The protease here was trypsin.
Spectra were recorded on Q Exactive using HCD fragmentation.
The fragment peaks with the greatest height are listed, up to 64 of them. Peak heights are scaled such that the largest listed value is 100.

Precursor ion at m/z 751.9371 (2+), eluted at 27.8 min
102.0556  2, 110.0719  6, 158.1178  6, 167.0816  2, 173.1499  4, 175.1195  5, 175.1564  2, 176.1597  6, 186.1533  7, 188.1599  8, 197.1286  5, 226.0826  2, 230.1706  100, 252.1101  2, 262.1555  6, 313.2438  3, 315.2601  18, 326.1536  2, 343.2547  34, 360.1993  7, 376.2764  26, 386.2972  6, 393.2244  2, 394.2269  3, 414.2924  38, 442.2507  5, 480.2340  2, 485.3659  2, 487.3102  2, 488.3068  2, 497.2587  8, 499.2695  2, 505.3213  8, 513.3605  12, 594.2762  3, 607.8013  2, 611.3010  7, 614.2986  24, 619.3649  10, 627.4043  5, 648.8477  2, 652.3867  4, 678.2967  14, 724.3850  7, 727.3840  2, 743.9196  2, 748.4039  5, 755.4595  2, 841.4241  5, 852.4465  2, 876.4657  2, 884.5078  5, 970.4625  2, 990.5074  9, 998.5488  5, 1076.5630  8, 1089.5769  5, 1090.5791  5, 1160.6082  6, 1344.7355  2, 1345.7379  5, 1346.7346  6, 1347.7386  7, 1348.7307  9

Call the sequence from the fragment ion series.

Precursor m/z 751.9371 at 2+ works out to 1501.860 Da neutral mass.

y series, reading in from the C-terminus, initial value water plus a proton (19.018):
y1 376.2764: +357.2586 = K(+229.16)
y2 505.3213: +129.0449 = E
y3 619.3649: +114.0436 = N
y4 748.4039: +129.0390 = E
y5 876.4657: +128.0618 = Q
y6 990.5074: +114.0417 = N
y7 1089.5769: +99.0695 = V
y8 1160.6082: +71.0313 = A
Last y ion to whole peptide (MH+): 342.26 = L/I with the terminal +229.16

b-ion series, N-terminus onward, starting at 1.007 (a proton):
b1 343.2547: +342.2474 = L/I with the terminal +229.16
b2 414.2924: +71.0377 = A
b3 513.3605: +99.0681 = V
b4 627.4043: +114.0438 = N
b5 755.4595: +128.0552 = Q
b6 884.5078: +129.0483 = E
b7 998.5488: +114.0410 = N
From the last b ion up to MH+ less water: 486.31 = a gap that could be E + K(+229.16)

Peptide matched to the spectrum: (tmt)-LAVNQENEK(tmt), computed mass 1501.851 Da. These steps cannot tell L from I.

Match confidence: 0.99
Assignments: 102.0556 (E immonium); 230.1706 (intact tag); 315.2601 (a1); 343.2547 (b1); 376.2764 (y1); 386.2972 (a2); 414.2924 (b2); 485.3659 (a3); 487.3102 (y2-H2O); 505.3213 (y2); 513.3605 (b3); 619.3649 (y3); 627.4043 (b4); 748.4039 (y4); 755.4595 (b5); 876.4657 (y5); 884.5078 (b6); 990.5074 (y6); 998.5488 (b7); 1089.5769 (y7); 1090.5791 (y7 13C); 1160.6082 (y8)